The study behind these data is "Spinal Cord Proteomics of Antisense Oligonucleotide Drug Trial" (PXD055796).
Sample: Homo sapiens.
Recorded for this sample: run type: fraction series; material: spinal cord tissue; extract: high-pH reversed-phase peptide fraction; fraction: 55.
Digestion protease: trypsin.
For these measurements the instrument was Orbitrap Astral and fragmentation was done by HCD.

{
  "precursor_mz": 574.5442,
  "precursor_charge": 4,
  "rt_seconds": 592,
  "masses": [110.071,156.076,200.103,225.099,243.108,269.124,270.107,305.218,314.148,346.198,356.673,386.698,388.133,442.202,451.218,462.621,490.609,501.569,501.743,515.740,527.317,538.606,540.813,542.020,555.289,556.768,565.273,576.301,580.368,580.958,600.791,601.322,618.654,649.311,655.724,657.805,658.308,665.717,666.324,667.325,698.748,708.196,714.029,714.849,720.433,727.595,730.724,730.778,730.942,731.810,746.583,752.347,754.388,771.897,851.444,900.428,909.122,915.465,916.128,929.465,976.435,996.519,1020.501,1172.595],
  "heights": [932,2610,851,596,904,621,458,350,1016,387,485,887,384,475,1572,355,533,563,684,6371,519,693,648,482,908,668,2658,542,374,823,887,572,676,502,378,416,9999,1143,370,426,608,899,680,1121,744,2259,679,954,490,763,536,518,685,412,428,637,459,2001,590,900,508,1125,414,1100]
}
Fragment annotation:
  156.076 y1 +H
  243.108 y2 +S
  314.148 y3 +A
  442.202 y4 +Q
  555.289 y5 +I
  754.388 y7 +AQ
  386.698 b4++
  451.218 b5++ +E
  515.740 b6++ +E
  565.273 b7++ +V
  600.791 b8++ +A
  658.308 b9++ +D
  714.849 b10++ +L
  225.099 y2-H2O
  666.324 y6-NH3
  556.768 b7-NH3++
  200.103 AQ internal
  388.133 EEE internal
  110.071 imm(H)
Putative peptide: [TMTpro]-SNHEEEVADLLAQIQASH - very high
PTMs: a TMTpro tag on the N-terminus
Error: +0.6 ppm
Backbone bonds with an ion: 13 of 17
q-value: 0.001
Precursor neutral mass: 2294.148 Da